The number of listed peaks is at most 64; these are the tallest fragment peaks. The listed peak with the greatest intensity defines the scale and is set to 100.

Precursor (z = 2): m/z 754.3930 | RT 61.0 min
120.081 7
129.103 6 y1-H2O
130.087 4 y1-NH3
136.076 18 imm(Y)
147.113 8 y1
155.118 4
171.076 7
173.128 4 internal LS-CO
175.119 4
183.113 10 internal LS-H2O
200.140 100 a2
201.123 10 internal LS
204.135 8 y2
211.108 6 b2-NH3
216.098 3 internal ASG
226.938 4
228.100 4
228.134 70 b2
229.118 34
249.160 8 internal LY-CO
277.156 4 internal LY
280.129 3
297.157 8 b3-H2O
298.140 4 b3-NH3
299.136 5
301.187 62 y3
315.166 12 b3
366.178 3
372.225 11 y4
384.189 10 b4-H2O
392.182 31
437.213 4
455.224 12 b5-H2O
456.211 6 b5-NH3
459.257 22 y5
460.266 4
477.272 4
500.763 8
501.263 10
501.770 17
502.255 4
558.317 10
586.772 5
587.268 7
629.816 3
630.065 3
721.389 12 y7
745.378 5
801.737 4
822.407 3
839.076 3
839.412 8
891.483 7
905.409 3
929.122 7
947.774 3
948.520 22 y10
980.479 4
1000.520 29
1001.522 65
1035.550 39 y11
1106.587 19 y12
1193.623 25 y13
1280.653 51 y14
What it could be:
1. NLSSASGGLYVSAPGK (secure, 99%)
Modified residues: none | Formula: C65H106N18O23 | Theoretical neutral mass: 1506.7678 Da | Matched intensity: 64% | Backbone bonds with an ion: 11 of 15 | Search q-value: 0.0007

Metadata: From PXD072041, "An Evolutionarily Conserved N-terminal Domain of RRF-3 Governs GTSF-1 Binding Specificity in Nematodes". The study covers Caenorhabditis briggsae and Pristionchus pacificus. The sample: material: whole animals (gravid adults); genotype: wild type; treatment: IgG control (rabbit IgG); time: adult; extract: immunoprecipitation. Digested with trypsin. Measured on Q Exactive Plus (HCD).